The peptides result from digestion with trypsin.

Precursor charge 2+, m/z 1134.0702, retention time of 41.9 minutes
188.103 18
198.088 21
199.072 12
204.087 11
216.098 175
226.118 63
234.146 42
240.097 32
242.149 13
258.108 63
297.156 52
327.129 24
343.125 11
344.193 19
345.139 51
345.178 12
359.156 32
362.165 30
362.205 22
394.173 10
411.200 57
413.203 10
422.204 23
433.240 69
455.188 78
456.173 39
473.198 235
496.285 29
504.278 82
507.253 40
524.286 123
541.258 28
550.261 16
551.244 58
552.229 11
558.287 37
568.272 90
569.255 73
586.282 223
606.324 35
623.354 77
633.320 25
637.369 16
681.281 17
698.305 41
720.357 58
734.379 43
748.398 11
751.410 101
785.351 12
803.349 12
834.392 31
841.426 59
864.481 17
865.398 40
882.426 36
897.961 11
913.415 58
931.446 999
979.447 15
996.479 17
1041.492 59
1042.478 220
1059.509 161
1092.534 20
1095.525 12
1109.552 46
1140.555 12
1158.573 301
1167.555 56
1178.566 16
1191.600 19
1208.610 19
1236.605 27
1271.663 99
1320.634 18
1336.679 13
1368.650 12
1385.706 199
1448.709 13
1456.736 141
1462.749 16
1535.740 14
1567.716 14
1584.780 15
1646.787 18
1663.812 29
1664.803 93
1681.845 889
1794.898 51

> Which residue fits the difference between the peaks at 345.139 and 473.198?
Observed 128.059, residue mass 128.059, matched to glutamine (Q).

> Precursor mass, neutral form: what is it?
M = (m/z − 1.00728) × 2 = 2266.126 Da.

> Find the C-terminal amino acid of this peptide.
That is lysine (K).

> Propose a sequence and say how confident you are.
NTEQLPQANIVQPNSEAAQSK, probability 0.99

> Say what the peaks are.
y2: 234.146
y3: 362.205
y4: 433.240
y5: 504.278
y6: 633.320
y7: 720.357
y8: 834.392
y9: 931.446
y10: 1059.509
y11: 1158.573
y12: 1271.663
y13: 1385.706
y14: 1456.736
y15: 1584.780
y16: 1681.845
y16(2+): 841.426
y17(2+): 897.961
b2: 216.098
b3: 345.139
b4: 473.198
b5: 586.282
b8: 882.426
b9: 996.479
b10: 1109.552
b11: 1208.610
b12: 1336.679
y3-18: 344.193
y3-17: 345.178
y10-18: 1041.492
y10-17: 1042.478
y11-18: 1140.555
y13-17: 1368.650
y16-18: 1663.812
y16-17: 1664.803
b2-18: 198.088
b2-17: 199.072
b3-18: 327.129
b4-18: 455.188
b4-17: 456.173
b5-18: 568.272
b5-17: 569.255
b8-17: 865.398
b9-17: 979.447
b10-17: 1092.534
b11-17: 1191.600
a2: 188.103
a5: 558.287
int(PQ): 226.118
int(EQ-18): 240.097
int(QL): 242.149
int(EQ): 258.108
int(PQA): 297.156
int(TEQ): 359.156
int(PQAN): 411.200
int(PQANI): 524.286
int(PQANIV): 623.354

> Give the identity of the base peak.
The peak at m/z 931.446 is assigned to y9, which represents the last 9 residues (PNSEAAQSK), charge 1+.

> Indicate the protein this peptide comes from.
BTB domain-containing protein (SMACR_07310, A0A8S8ZHR1), residues 1348 to 1368.